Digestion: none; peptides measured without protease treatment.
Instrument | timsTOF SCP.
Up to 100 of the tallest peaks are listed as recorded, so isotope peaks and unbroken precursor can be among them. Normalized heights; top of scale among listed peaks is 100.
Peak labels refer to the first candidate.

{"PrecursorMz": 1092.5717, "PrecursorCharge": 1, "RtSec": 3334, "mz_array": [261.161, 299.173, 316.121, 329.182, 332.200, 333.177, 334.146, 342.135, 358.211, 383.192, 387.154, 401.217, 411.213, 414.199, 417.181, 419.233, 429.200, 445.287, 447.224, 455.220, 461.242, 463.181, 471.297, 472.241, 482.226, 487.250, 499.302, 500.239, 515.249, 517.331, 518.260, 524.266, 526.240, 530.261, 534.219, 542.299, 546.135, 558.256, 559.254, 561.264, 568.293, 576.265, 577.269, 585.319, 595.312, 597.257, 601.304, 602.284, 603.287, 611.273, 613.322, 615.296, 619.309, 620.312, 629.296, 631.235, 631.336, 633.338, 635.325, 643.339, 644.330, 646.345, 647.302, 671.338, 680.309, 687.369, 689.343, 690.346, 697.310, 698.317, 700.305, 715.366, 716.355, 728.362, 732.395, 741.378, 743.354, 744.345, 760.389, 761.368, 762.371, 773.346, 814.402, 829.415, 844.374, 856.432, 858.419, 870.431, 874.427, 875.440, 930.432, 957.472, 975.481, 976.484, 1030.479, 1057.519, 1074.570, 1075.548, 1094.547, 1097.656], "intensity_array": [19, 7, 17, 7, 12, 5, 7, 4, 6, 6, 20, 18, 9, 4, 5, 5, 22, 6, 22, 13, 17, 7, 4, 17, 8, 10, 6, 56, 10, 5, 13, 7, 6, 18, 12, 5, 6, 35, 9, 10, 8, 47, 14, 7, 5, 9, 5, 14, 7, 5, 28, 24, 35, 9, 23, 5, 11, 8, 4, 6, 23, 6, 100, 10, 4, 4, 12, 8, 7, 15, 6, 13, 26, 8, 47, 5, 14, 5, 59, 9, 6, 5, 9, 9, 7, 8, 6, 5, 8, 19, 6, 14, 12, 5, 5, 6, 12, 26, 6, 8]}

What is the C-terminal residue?
Valine, written V.

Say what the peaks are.
mz,ion
333.177,y3 +NTV
761.368,y7
261.161,b2 +FL
332.200,b3 +A
461.242,b4 +E
576.265,b5 +D
647.302,b6 +A
760.389,b7 +L
874.427,b8 +N
975.481,b9 +T
615.296,y6-NH3
743.354,y7-H2O
744.345,y7-NH3
814.402,y8-H2O
558.256,b5-H2O
629.296,b6-H2O
856.432,b8-H2O
957.472,b9-H2O
619.309,a6
732.395,a7
1074.570,prec-H2O
1075.548,prec-NH3
299.173,internal-ALN
329.182,internal-LNT
387.154,internal-AEDA
414.199,internal-DALN
429.200,internal-LAED
559.254,b5-H2O 13C
577.269,b5 13C
620.312,a6 13C
762.371,y7 13C
976.484,b9 13C

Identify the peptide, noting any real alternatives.
FLAEDALNTV (0.99)

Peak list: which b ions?
b2, b3, b4, b5, b6, b7, b8 and b9.

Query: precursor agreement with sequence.
+13.3 ppm, based on a calculated m/z of 1092.5572.

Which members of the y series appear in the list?
y3 and y7.